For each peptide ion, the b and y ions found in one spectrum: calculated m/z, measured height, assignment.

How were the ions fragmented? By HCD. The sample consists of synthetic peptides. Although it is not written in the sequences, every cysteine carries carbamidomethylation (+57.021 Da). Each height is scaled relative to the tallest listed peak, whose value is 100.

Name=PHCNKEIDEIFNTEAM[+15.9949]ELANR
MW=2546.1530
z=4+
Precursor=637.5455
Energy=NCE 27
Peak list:
175.119   22 "y1"
235.119   8 "b2"
289.162   8 "y2"
360.199   65 "y3"
375.184   36 "y6++"
410.703   24 "y7++"
473.283   65 "y4"
533.580   9 "b13+++"
562.245   20 "b9++"
602.326   88 "y5"
618.788   45 "b10++"
692.322   33 "b11++"
712.846   9 "y12++"
718.344   11 "y18+++"
749.343   100 "b12++"
749.361   100 "y6"
799.867   39 "b13++"
820.398   63 "y7"
864.388   33 "b14++"
899.907   38 "b15++"
1037.946   11 "b17++"

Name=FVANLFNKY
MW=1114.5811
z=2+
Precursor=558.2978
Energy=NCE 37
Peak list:
182.081   12 "y1"
247.144   100 "b2"
310.176   59 "y2"
318.181   14 "b3"
424.219   52 "y3"
432.224   7 "b4"
545.308   10 "b5"
571.287   32 "y4"
684.372   16 "y5"
798.414   11 "y6"
806.420   2 "b7"
869.452   47 "y7"
968.520   7 "y8"

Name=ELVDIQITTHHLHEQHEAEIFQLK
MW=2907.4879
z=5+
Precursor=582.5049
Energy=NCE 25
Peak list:
147.113   2 "y1"
243.134   12 "b2"
457.229   3 "b4"
535.324   5 "y4"
586.969   4 "y14+++"
632.655   4 "y15+++"
648.408   8 "y5"
666.338   17 "y16+++"
698.372   3 "b6"
700.020   58 "y17+++"
737.715   100 "y18+++"
777.451   10 "y6"
780.401   73 "y19+++"
818.096   12 "y20+++"
848.488   11 "y7"
856.438   18 "y21+++"
879.950   5 "y14++"

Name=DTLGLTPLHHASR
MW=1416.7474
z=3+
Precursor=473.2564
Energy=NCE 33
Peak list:
175.119   46 "y1"
217.082   27 "b2"
235.627   4 "y4++"
262.151   5 "y2"
304.157   24 "y5++"
333.188   10 "y3"
360.699   5 "y6++"
387.187   7 "b4"
409.225   100 "y7++"
459.749   57 "y8++"
470.247   35 "y4"
544.802   63 "y10++"
601.344   25 "y11++"
607.306   32 "y5"
720.390   11 "y6"
817.443   57 "y7"
918.490   6 "y8"

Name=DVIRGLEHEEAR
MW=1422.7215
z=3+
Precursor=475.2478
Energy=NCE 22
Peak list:
175.119   10 "y1"
215.103   14 "b2"
246.156   40 "y2"
321.154   94 "y5++"
375.199   38 "y3"
385.675   10 "y6++"
460.751   92 "b8++"
470.728   9 "y8++"
504.241   100 "y4"
525.272   59 "b9++"
548.778   10 "y9++"
589.794   69 "b10++"
605.320   80 "y10++"
625.312   11 "b11++"
641.300   24 "y5"
654.393   11 "b6"
783.436   60 "b7"

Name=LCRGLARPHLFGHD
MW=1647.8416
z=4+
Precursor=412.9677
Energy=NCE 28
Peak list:
134.045   8 "y1"
215.615   1 "b3++"
244.126   1 "b4++"
271.104   25 "y2"
274.122   1 "b2"
294.642   4 "y5++"
328.125   18 "y3"
354.531   4 "b9+++"
363.172   1 "y6++"
392.226   1 "b10+++"
411.698   3 "y7++"
414.237   7 "b7++"
430.223   2 "b3"
459.250   43 "y12+++"
460.256   4 "b12+++"
462.763   5 "b8++"
475.194   27 "y4"
487.245   4 "b4"
512.593   100 "y13+++"
525.267   7 "y9++"
531.293   72 "b9++"
587.835   6 "b10++"
588.278   4 "y5"
610.320   4 "y11++"
661.369   3 "b11++"
671.366   1 "b6"
688.371   1 "y12++"
689.880   7 "b12++"
822.389   2 "y7"
924.520   1 "b8"

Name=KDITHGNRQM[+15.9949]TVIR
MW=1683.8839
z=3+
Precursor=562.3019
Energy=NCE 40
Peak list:
175.119   100 "y1"
244.129   26 "b2"
288.203   6 "y2"
357.213   8 "b3"
387.271   23 "y3"
458.261   3 "b4"
460.261   3 "y7++"
488.319   9 "y4"
545.793   33 "y9++"
595.320   6 "b5"
614.322   32 "y10++"
649.817   4 "b11++"
664.846   36 "y11++"
699.351   14 "b12++"
721.388   32 "y12++"
755.893   5 "b13++"
778.902   32 "y13++"

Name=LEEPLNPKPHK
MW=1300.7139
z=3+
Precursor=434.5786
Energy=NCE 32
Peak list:
147.113   51 "y1"
191.116   16 "y3++"
243.134   47 "b2"
284.172   10 "y2"
303.690   5 "y5++"
360.711   9 "y6++"
372.177   9 "b3"
381.224   51 "y3"
465.780   100 "y8++"
530.301   18 "y9++"
594.822   22 "y10++"
606.372   54 "y5"
720.415   23 "y6"
833.499   9 "y7"
930.552   15 "y8"

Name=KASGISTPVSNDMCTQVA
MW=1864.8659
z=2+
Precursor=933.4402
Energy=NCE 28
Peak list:
189.123   10 "y2"
200.139   8 "b2"
287.171   7 "b3"
317.182   10 "y3"
344.193   6 "b4"
418.230   7 "y4"
457.277   42 "b5"
544.309   17 "b6"
578.260   8 "y5"
579.293   33 "b12++"
644.814   17 "b13++"
645.357   100 "b7"
724.829   15 "b14++"
775.353   11 "b15++"
839.382   13 "b16++"
841.478   57 "b9"
928.510   14 "b10"
1042.553   11 "b11"
1157.580   28 "b12"
1221.524   24 "y11"
1288.620   31 "b13"

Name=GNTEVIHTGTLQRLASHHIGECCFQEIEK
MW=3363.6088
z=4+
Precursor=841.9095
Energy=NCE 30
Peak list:
147.113   26 "y1"
172.072   32 "b2"
273.119   32 "b3"
276.155   33 "y2"
389.239   19 "y3"
402.162   28 "b4"
501.230   26 "b5"
518.282   16 "y4"
614.314   6 "b6"
646.341   10 "y5"
651.673   29 "b18+++"
689.368   8 "b19+++"
706.813   9 "y11++"
708.375   6 "b20+++"
751.373   10 "b7"
751.389   10 "b21+++"
775.342   44 "y12++"
793.409   8 "y6"
838.406   37 "y21+++"
839.947   10 "b16++"
852.421   8 "b8"
872.088   46 "y22+++"
908.477   67 "b17++"
917.775   100 "y23+++"
949.785   28 "b25+++"
955.469   98 "y24+++"
977.006   23 "b18++"
988.492   47 "y25+++"
992.799   50 "b26+++"
1031.506   41 "y26+++"
1065.189   15 "y27+++"
1113.470   34 "y8"
1257.105   7 "y21++"
1299.534   89 "y10"
1307.629   17 "y22++"
1412.618   29 "y11"